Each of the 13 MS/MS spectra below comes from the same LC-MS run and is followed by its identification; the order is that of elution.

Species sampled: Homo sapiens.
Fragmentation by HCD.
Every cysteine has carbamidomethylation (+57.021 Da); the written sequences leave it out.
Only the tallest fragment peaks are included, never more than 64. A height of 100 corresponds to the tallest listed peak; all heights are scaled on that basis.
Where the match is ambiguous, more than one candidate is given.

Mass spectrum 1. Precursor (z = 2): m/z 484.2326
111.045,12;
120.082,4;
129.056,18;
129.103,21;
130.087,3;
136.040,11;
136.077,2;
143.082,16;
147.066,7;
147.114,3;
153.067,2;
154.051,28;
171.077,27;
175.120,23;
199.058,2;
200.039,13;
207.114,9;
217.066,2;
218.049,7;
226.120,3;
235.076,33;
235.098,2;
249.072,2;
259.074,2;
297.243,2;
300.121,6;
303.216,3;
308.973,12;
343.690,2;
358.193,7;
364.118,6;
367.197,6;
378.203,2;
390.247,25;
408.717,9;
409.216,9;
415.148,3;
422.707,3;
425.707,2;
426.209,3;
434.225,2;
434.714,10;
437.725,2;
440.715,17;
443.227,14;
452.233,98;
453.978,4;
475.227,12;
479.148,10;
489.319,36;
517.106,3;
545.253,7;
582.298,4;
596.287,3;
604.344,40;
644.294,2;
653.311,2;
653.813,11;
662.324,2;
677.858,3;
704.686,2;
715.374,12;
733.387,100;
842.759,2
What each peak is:
175.120 y(1) +R
303.216 y(2) +K
390.247 y(3) +S
489.319 y(4) +V
604.344 y(5) +D
733.387 y(6) +E
367.197 y(6)^2
440.715 y(7)^2 +M(ox)
235.076 b(2) +SM(ox)
364.118 b(3) +E
479.148 b(4) +D
715.374 y(6)-18
358.193 y(6)-18^2
408.717 y(7)-64^2
171.077 b(2)-64
217.066 b(2)-18
300.121 b(3)-64
415.148 b(4)-64
452.233 parent-64^2
475.227 parent-18^2
409.216 y(7)-64^2 iso1
Assignment: SM(ox)EDVSKR
ID confidence: 99%
Error: +6.8 ppm

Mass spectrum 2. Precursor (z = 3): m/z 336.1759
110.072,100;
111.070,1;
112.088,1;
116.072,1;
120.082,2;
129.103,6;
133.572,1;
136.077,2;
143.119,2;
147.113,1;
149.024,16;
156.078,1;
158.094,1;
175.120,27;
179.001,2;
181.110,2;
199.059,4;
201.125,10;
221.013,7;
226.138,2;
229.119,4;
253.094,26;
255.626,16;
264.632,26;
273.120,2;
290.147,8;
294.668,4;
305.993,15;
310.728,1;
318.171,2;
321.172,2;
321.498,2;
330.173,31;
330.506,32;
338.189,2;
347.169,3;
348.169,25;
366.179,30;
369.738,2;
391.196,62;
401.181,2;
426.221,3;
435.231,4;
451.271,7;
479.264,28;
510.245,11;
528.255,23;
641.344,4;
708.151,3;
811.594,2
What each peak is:
175.120 y(1) +R
290.147 y(2) +D
391.196 y(3) +T
528.255 y(4) +H
264.632 y(4)^2
641.344 y(5) +I
321.172 y(5)^2
435.231 y(7)^2 +DL
253.094 b(2) +HD
366.179 b(3) +L
479.264 b(4) +I
158.094 y(1)-17
273.120 y(2)-17
510.245 y(4)-18
255.626 y(4)-18^2
426.221 y(7)-18^2
348.169 b(3)-18
451.271 a(4)
330.173 parent-18^3
201.125 DL-28 internal
229.119 DL internal
110.072 imm(H)
112.088 imm(R-17)
330.506 parent-18^3 iso1
Assignment: HDLIHTDR
ID confidence: 99%
Error: +6.6 ppm

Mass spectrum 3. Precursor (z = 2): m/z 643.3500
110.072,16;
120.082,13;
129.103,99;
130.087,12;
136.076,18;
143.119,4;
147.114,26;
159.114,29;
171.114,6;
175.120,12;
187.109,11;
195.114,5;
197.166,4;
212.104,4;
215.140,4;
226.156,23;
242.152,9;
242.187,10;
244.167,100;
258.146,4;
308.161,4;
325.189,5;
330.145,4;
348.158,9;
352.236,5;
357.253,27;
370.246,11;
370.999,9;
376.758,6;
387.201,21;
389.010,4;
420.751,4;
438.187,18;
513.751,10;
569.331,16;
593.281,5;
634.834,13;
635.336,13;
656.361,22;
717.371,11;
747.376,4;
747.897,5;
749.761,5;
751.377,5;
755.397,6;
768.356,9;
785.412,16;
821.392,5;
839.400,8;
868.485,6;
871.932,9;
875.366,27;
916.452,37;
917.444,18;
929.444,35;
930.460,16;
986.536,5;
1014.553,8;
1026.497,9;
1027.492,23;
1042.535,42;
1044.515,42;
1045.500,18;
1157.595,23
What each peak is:
147.114 y(1) +K
244.167 y(2) +P
357.253 y(3) +L
569.331 y(5) +PD
656.361 y(6) +S
785.412 y(7) +E
916.452 y(8) +M
1044.515 y(9) +Q
1157.595 y(10) +L
242.187 b(2) +KL
370.246 b(3) +Q
717.371 b(6) +MES
929.444 b(8) +PD
1042.535 b(9) +L
129.103 y(1)-18
130.087 y(1)-17
226.156 y(2)-18
1026.497 y(9)-18
1027.492 y(9)-17
513.751 y(9)-18^2
352.236 b(3)-18
634.834 parent-17^2
242.152 LQ internal
635.336 parent-17^2 iso1
Assignment: KLQMESPDLPK
ID confidence: 99%
Error: +8.3 ppm

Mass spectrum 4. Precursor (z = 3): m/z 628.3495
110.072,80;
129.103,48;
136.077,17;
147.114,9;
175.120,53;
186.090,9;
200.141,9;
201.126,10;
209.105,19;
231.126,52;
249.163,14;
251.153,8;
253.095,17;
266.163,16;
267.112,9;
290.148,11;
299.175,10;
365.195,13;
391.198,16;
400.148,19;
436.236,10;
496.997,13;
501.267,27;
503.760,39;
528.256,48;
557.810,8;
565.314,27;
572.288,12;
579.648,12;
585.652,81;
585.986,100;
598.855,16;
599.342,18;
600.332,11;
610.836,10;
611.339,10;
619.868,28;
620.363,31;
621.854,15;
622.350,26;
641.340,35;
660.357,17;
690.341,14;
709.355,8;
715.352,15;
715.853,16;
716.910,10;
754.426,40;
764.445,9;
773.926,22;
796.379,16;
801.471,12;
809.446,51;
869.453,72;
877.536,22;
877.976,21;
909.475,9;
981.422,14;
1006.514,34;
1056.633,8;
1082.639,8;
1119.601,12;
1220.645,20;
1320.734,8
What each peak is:
175.120 y(1) +R
290.148 y(2) +D
391.198 y(3) +T
528.256 y(4) +H
641.340 y(5) +I
754.426 y(6) +L
869.453 y(7) +D
1006.514 y(8) +H
503.760 y(8)^2
1119.601 y(9) +L
1220.645 y(10) +T
660.357 y(11)^2 +V
716.910 y(12)^2 +I
773.926 y(13)^2 +N
809.446 y(14)^2 +A
877.976 y(15)^2 +H
585.652 y(15)^3
266.163 b(2) +KH
764.445 b(7)
877.536 b(8) +L
565.314 b(10)^2 +HD
621.854 b(11)^2 +L
622.350 parent-18^3
186.090 AN internal
201.126 VT internal
209.105 HA internal
251.153 LH internal
253.095 HD internal
299.175 ANI internal
436.236 HANI internal
110.072 imm(H)
585.986 y(15)^3 iso1
Assignment: KHANIVTLHDLIHTDR
ID confidence: 99%
Error: +5.0 ppm

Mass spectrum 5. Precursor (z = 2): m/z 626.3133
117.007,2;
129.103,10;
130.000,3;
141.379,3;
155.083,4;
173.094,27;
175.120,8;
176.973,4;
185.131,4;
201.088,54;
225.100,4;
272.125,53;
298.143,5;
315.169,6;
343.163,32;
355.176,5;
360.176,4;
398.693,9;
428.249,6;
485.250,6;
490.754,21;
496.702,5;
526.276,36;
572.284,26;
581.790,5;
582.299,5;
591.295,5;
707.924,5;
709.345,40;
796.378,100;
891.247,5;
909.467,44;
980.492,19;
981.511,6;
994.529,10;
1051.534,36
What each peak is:
175.120 y(1) +R
485.250 y(3) +YF
572.284 y(4) +S
709.345 y(5) +H
355.176 y(5)^2
796.378 y(6) +S
398.693 y(6)^2
909.467 y(7) +L
980.492 y(8) +A
490.754 y(8)^2
1051.534 y(9) +A
526.276 y(9)^2
201.088 b(2) +AE
272.125 b(3) +A
343.163 b(4) +A
581.790 y(10)-18^2
173.094 a(2)
315.169 a(4)
185.131 AL internal
225.100 SH internal
Assignment: AEAALSHSYFR
ID confidence: 99%
Error: +6.1 ppm

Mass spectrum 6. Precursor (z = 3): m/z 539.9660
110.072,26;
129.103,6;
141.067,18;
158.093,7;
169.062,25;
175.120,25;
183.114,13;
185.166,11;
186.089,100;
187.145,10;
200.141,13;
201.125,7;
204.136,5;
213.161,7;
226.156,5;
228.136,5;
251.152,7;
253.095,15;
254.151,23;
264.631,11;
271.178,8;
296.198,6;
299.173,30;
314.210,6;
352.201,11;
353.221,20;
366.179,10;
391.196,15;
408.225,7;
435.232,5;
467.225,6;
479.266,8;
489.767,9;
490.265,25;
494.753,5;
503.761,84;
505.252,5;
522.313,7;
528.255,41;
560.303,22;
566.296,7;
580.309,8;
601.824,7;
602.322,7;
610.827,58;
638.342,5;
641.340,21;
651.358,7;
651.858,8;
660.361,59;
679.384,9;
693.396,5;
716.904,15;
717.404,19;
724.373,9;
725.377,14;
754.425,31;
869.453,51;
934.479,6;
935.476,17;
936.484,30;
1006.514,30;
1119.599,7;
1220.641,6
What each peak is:
175.120 y(1) +R
391.196 y(3) +TD
528.255 y(4) +H
264.631 y(4)^2
641.340 y(5) +I
754.425 y(6) +L
869.453 y(7) +D
435.232 y(7)^2
1006.514 y(8) +H
503.761 y(8)^2
1119.599 y(9) +L
560.303 y(9)^2
1220.641 y(10) +T
610.827 y(10)^2
660.361 y(11)^2 +V
716.904 y(12)^2 +I
186.089 b(2) +AN
299.173 b(3) +I
494.753 y(8)-18^2
601.824 y(10)-18^2
651.358 y(11)-18^2
169.062 b(2)-17
158.093 a(2)
271.178 a(3)
183.114 VT-18 internal
185.166 IV-28 internal
200.141 NI-28 internal
201.125 VT internal
213.161 IV internal
228.136 NI internal
251.152 LH internal
253.095 HD internal
296.198 IVT-18 internal
314.210 IVT internal
352.201 TLH internal
366.179 LHD internal
467.225 TLHD internal
479.266 LHDL internal
110.072 imm(H)
602.322 y(10)-18^2 iso1
651.858 y(11)-18^2 iso1
717.404 y(12)^2 iso1
Assignment: ANIVTLHDLIHTDR
ID confidence: 99%
Error: +7.9 ppm

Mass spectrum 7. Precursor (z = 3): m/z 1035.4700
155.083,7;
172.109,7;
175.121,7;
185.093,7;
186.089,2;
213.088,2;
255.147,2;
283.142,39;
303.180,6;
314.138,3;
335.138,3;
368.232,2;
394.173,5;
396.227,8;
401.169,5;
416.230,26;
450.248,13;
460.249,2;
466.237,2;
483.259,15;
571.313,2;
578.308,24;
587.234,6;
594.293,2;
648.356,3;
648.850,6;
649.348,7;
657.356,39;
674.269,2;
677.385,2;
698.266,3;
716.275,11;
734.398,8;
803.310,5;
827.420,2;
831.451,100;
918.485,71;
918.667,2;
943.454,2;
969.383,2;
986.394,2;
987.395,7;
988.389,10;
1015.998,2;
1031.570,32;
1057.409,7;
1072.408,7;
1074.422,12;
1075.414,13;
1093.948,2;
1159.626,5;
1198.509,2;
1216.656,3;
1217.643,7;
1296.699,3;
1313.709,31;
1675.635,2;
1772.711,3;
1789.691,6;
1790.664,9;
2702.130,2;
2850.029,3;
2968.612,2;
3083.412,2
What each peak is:
175.121 y(1) +R
303.180 y(2) +Q
450.248 y(3) +F
578.308 y(4) +Q
734.398 y(6) +GV
831.451 y(7) +P
416.230 y(7)^2
918.485 y(8) +S
1031.570 y(9) +L
1159.626 y(10) +Q
1216.656 y(11) +G
1313.709 y(12) +P
657.356 y(12)^2
571.313 y(10)-18^2
648.356 y(12)-18^2
155.083 PG internal
185.093 SP internal
186.089 GQ internal
283.142 PGQ internal
314.138 PTD internal
396.227 PGQL internal
401.169 SPTD internal
483.259 PGQLS internal
587.234 PTDSGE internal
Assignment: (ac)-PPQECSTFSPTDSGEEPGQLSPGVQFQR
ID confidence: 90%
Error: +1.7 ppm

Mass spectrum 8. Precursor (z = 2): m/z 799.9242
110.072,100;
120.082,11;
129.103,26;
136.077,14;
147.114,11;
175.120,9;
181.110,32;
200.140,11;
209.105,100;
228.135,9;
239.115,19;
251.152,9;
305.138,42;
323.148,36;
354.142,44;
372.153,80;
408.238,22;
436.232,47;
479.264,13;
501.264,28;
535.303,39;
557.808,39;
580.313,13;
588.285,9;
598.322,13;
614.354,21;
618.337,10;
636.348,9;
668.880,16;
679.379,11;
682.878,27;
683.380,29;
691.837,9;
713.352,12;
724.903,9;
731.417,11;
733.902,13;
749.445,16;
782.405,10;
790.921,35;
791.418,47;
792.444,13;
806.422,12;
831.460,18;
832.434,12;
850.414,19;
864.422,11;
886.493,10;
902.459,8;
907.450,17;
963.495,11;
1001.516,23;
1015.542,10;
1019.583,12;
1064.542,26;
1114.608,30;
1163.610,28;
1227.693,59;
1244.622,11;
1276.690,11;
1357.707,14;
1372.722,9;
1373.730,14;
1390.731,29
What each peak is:
372.153 y(3) +HTD
598.322 y(5) +LI
713.352 y(6) +D
850.414 y(7) +H
963.495 y(8) +L
1064.542 y(9) +T
1163.610 y(10) +V
1276.690 y(11) +I
1390.731 y(12) +N
209.105 b(2) +HA
323.148 b(3) +N
436.232 b(4) +I
535.303 b(5) +V
636.348 b(6) +T
886.493 b(8) +LH
1001.516 b(9) +D
501.264 b(9)^2
1114.608 b(10) +L
557.808 b(10)^2
1227.693 b(11) +I
614.354 b(11)^2
682.878 b(12)^2 +H
354.142 y(3)-18
580.313 y(5)-18
1372.722 y(12)-18
305.138 b(3)-18
618.337 b(6)-18
731.417 b(7)-18
181.110 a(2)
408.238 a(4)
790.921 parent-18^2
791.418 parent-17^2
200.140 NI-28 internal
228.135 NI internal
239.115 HT internal
251.152 LH internal
479.264 LHDL internal
110.072 imm(H)
683.380 b(12)^2 iso1
1373.730 y(12)-18 iso1
Assignment: HANIVTLHDLIHTD
ID confidence: 99%
Error: +7.9 ppm

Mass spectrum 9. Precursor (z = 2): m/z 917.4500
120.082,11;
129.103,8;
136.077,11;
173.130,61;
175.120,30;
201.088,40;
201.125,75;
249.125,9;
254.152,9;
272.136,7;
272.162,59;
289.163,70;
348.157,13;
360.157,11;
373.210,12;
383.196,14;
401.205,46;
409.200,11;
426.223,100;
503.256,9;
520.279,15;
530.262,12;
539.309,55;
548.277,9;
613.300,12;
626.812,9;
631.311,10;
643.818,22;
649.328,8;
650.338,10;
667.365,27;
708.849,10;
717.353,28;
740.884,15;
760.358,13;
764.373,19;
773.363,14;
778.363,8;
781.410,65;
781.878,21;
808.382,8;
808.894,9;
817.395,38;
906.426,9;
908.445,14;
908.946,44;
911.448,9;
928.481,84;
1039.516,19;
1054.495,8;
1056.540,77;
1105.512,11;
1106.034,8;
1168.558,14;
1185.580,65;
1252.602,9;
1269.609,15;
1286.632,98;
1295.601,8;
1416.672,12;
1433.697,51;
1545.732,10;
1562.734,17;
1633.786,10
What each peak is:
175.120 y(1) +R
289.163 y(2) +N
426.223 y(3) +H
539.309 y(4) +L
667.365 y(5) +Q
781.410 y(6) +N
928.481 y(7) +F
1056.540 y(8) +Q
1185.580 y(9) +E
1286.632 y(10) +T
643.818 y(10)^2
1433.697 y(11) +F
717.353 y(11)^2
1562.734 y(12) +E
781.878 y(12)^2
1633.786 y(13) +A
817.395 y(13)^2
201.125 b(2) +SL
272.162 b(3) +A
401.205 b(4) +E
548.277 b(5) +F
649.328 b(6) +T
778.363 b(7) +E
906.426 b(8) +Q
1295.601 b(11) +FNQ
1545.732 b(13) +LH
272.136 y(2)-17
409.200 y(3)-17
650.338 y(5)-17
911.448 y(7)-17
1039.516 y(8)-17
1168.558 y(9)-17
1269.609 y(10)-17
1416.672 y(11)-17
808.382 y(13)-18^2
254.152 b(3)-18
383.196 b(4)-18
530.262 b(5)-18
631.311 b(6)-18
760.358 b(7)-18
173.130 a(2)
373.210 a(4)
520.279 a(5)
908.445 parent-18^2
908.946 parent-17^2
201.088 AE internal
249.125 FT internal
348.157 AEF internal
120.082 imm(F)
Assignment: SLAEFTEQFNQLHNR
ID confidence: 99%
Error: +2.7 ppm

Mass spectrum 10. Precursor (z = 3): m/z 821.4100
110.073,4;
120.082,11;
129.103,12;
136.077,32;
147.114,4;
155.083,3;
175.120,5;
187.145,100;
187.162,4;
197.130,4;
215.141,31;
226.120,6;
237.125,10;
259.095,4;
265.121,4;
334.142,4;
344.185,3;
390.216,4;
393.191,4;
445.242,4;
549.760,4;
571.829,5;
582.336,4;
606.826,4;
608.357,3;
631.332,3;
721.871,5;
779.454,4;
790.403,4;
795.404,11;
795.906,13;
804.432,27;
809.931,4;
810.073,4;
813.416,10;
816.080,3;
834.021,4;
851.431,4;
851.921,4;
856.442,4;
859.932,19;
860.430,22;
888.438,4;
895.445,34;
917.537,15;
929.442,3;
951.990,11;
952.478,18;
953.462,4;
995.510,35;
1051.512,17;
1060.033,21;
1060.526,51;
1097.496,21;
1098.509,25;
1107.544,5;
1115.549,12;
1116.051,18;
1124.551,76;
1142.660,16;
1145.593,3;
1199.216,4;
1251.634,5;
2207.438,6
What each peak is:
175.120 y(1) +R
606.826 y(9)^2
721.871 y(11)^2 +TE
795.404 y(12)^2 +F
859.932 y(13)^2 +E
895.445 y(14)^2 +A
951.990 y(15)^2 +L
995.510 y(16)^2 +S
1060.033 y(17)^2 +E
1124.551 y(18)^2 +E
215.141 b(2) +TI
344.185 b(3) +E
1051.512 y(17)-17^2
1115.549 y(18)-18^2
1116.051 y(18)-17^2
197.130 b(2)-18
187.145 a(2)
259.095 EE internal
110.073 imm(H)
120.082 imm(F)
795.906 y(12)^2 iso1
860.430 y(13)^2 iso1
1060.526 y(17)^2 iso1
Assignment: TIEESLAEFTEQFNQLHNRR
ID confidence: 99%
Error: +3.9 ppm

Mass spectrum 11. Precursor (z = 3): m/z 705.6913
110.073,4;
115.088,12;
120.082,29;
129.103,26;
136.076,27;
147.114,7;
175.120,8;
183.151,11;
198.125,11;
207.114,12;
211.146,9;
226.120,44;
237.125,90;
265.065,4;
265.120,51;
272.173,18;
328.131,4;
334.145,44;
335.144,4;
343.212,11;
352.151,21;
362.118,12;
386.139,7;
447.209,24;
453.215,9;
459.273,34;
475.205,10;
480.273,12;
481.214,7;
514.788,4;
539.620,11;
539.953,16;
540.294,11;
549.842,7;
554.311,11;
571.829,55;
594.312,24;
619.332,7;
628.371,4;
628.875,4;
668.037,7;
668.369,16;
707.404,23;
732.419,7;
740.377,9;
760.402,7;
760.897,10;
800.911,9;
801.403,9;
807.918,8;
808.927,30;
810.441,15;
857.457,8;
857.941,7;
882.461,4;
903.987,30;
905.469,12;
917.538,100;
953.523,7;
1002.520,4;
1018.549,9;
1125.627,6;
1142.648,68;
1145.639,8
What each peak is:
175.120 y(1) +R
272.173 y(2) +P
343.212 y(3) +A
480.273 y(4) +H
594.312 y(5) +N
707.404 y(6) +I
917.538 y(8) +PL
459.273 y(8)^2
1142.648 y(10) +PQ
571.829 y(10)^2
628.371 y(11)^2 +L
514.788 y(9)-17^2
1125.627 y(10)-17
265.120 a(2)
183.151 LP-28 internal
198.125 PQ-28 internal
211.146 LP internal
226.120 PQ internal
110.073 imm(H)
120.082 imm(F)
136.076 imm(Y)
628.875 y(11)^2 iso1
Assignment: (ac)-YSFPCYLPQPLINHAPR
ID confidence: 99%
Error: +5.3 ppm

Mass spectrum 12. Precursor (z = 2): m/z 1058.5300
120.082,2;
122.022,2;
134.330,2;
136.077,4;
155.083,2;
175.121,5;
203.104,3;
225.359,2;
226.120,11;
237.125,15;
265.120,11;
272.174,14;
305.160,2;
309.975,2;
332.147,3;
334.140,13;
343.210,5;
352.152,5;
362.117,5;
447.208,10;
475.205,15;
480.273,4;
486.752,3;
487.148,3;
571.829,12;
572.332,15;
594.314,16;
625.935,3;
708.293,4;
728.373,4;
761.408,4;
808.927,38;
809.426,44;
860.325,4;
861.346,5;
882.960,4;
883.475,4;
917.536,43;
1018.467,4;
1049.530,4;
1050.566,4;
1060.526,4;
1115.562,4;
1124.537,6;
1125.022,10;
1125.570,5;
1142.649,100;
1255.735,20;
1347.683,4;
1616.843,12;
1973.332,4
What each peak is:
175.121 y(1) +R
272.174 y(2) +P
343.210 y(3) +A
480.273 y(4) +H
594.314 y(5) +N
917.536 y(8) +PLI
1142.649 y(10) +PQ
571.829 y(10)^2
1255.735 y(11) +L
1049.530 parent-18^2
226.120 PQ internal
120.082 imm(F)
136.077 imm(Y)
572.332 y(10)^2 iso1
Assignment: (carb)-YSFPCYLPQPLINHAPR
ID confidence: 99%
Error: +4.5 ppm

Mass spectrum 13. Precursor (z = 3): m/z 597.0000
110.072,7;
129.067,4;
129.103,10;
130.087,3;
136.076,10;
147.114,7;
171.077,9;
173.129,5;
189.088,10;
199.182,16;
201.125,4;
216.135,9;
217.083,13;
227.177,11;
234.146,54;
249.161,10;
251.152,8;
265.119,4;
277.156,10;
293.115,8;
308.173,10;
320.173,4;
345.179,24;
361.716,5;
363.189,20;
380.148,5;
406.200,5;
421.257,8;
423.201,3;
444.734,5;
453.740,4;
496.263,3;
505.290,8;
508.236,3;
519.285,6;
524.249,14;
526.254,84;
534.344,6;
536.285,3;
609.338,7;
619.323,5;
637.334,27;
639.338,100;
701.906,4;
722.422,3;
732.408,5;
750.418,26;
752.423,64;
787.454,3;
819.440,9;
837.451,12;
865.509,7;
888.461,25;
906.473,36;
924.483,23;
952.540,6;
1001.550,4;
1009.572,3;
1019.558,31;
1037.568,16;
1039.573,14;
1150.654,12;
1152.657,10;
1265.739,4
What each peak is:
147.114 y(1) +K
234.146 y(2) +S
363.189 y(3) +E
526.254 y(4) +Y
639.338 y(5) +L
320.173 y(5)^2
752.423 y(6) +L
865.509 y(7) +L
952.540 y(8) +S
1039.573 y(9) +S
1152.657 y(10) +L
1265.739 y(11) +L
701.906 y(12)^2 +H
217.083 b(2) +TD
524.249 b(5) +GIH
637.334 b(6) +L
750.418 b(7) +L
837.451 b(8) +S
924.483 b(9) +S
1037.568 b(10) +L
519.285 b(10)^2
1150.654 b(11) +L
129.103 y(1)-18
130.087 y(1)-17
216.135 y(2)-18
345.179 y(3)-18
619.323 b(6)-18
732.408 b(7)-18
819.440 b(8)-18
906.473 b(9)-18
453.740 b(9)-18^2
1019.558 b(10)-18
189.088 a(2)
609.338 a(6)
722.422 a(7)
1009.572 a(10)
173.129 LS-28 internal
199.182 LL-28 internal
201.125 LS internal
227.177 LL internal
249.161 LY-28 internal
251.152 IH internal
265.119 YE-28 internal
277.156 LY internal
293.115 YE internal
308.173 GIH internal
380.148 YES internal
406.200 LYE internal
421.257 GIHL internal
423.201 DGIH internal
110.072 imm(H)
136.076 imm(Y)
Assignment: TDGIHLLSSLLLYESK
ID confidence: 99%
Error: +6.3 ppm